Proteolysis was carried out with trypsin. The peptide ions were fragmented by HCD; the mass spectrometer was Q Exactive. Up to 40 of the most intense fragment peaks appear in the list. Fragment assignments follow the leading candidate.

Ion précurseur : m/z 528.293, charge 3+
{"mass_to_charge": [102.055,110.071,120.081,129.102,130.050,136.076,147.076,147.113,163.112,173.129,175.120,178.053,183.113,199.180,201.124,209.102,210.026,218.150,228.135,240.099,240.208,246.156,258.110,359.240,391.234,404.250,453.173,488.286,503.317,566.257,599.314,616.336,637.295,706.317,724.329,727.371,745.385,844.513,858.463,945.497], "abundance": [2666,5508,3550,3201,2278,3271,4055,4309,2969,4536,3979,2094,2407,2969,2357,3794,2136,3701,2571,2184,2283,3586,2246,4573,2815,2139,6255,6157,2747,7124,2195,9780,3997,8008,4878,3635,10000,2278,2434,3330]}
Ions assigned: 110.071 is imm. H, 129.102 is y1-H2O, 147.113 is y1, 201.124 is y2-NH3, 218.150 is y2, 228.135 is b2, 404.250 is y4, 503.317 is y5, 844.513 is y8
Putative IDs: {"LNNM[Oxidation]LHDLIVSVAK": 0.90}
Elemental formula: C69H119N19O21S | Order not fixed by the main ion series: L1-N2, N3-H6, D7-I9, S11-V12
Probable second peptide in the scan: HAEDLASLEQELAR (3+), giving 175.120 is y1, 209.102 is b2, 246.156 is y2, 359.240 is y3, 453.173 is b4, 488.286 is y4, 566.257 is b5, 616.336 is y5, 637.295 is b6, 724.329 is b7, 745.385 is y6, 858.463 is y7, 945.497 is y8